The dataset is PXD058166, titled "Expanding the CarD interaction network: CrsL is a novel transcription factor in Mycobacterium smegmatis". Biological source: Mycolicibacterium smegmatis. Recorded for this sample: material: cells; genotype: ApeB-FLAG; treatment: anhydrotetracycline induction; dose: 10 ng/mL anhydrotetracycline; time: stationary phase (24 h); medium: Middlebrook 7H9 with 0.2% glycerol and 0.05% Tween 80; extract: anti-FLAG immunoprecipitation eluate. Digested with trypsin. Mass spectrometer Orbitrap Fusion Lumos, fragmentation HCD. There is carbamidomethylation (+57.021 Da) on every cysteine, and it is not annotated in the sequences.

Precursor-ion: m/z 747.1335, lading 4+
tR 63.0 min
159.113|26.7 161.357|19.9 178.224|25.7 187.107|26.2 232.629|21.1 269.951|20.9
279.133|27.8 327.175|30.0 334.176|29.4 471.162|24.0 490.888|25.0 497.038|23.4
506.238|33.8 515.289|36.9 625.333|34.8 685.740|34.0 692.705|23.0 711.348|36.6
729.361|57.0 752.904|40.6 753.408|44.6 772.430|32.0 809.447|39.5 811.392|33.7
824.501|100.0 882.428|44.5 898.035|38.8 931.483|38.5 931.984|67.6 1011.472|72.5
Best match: ELREDPAAELDELAALYEGKGLSPATAR
Est. probability: 0.90
Modified residues: none
Share of listed intensity explained: 47%
Backbone bonds with an ion: 9 of 27
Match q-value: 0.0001
Source protein: Membrane protein (MSMEI_1901, I7FHX7)
Residues: 93-120
Measured neutral mass: 2984.505 Da
Order not shown by the fragments: E1-A7, D11-E12, A14-L16, Y17-K20, G21-S23, P24-R28
Explained peaks: 506.238 = b9^2, 515.289 = y5, 625.333 = y12^2, 752.904 = y15^2, 753.408 = y15^2 iso1, 772.430 = y8, 809.447 = y16^2, 811.392 = b7, 882.428 = b8, 931.483 = y18^2, 931.984 = y18^2 iso1, 1011.472 = b9